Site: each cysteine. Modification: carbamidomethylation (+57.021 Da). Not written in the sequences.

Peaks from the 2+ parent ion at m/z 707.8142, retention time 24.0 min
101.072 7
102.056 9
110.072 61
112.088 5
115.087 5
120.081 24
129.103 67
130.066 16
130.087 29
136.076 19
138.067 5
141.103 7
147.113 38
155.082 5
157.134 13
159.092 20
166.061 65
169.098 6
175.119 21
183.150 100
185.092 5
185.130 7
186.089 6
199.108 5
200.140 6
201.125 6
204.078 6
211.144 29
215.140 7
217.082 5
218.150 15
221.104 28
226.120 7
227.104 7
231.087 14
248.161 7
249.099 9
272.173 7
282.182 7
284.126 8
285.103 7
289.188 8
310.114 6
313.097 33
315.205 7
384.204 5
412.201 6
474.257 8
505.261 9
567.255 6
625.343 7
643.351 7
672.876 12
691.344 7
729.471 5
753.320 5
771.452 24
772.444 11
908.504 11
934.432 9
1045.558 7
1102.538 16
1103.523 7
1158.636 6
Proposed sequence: [Formyl]-HM[Oxidation]PAGWWTDAAK
Reliability: 90%
Runners-up: nothing close
Elemental formula: C64H87N17O18S; Backbone bonds with an ion: 8 of 11; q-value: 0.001; Source protein: Putative Cytochrome c (NITMOv2_0731, A0A0K2G980); Protein positions: 48-59; Species: Nitrospira moscoviensis; Residues the ladder does not order: P3-A4, G5-W6, T8-D9
Peak labels: {"imm(H)": 110.072, "y1-H2O+": 129.103, "y1-NH3+": 130.087, "a1+": 138.067, "y1+": 147.113, "imm(W)": 159.092, "b1+": 166.061, "y2-H2O+": 200.140, "y2-NH3+": 201.125, "y2+": 218.150, "internal-PAG": 226.120, "b2-CH4SO+": 249.099, "a2+": 285.103, "y3+": 289.188, "b2+": 313.097, "internal-PAGW": 412.201, "y5+": 505.261, "y6+": 691.344, "y8+": 934.432, "y10+": 1102.538}

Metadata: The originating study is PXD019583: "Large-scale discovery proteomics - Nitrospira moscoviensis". In terms of species, the sample is from Nitrospira moscoviensis. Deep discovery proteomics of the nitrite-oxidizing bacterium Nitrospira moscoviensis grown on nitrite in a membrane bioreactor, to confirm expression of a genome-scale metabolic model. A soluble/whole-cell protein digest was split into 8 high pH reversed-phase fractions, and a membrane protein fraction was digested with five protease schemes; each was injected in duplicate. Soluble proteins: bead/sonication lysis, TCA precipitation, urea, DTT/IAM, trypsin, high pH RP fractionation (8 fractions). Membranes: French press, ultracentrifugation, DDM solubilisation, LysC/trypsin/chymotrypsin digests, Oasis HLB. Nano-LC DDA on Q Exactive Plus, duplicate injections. The sample: strain: M-1; genome: NZ_CP011801.1; material: cells; medium: NOB mineral salts medium with nitrite; setting: membrane bioreactor, steady state; extract: membrane protein fraction (DDM solubilised). Protein digestion was performed with trypsin.